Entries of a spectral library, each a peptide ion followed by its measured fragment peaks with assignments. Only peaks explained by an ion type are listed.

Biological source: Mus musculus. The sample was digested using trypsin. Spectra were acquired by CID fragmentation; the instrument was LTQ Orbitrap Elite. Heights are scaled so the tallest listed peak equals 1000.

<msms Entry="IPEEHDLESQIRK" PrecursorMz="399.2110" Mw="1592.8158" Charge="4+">
<mz>494.251 370.940 371.191 461.897 316.198 494.769 437.262 627.824</mz>
<rel>1000 76 63 44 23 20 19 14</rel>
<ann>"y12(3+)" "y12(4+)" "y12(4+) M+1" "y11(3+)" "y5(2+)" "y8(2+)" "y7(2+)" "y10(2+)"</ann>
</msms>
Assignment confidence: near certain, 99%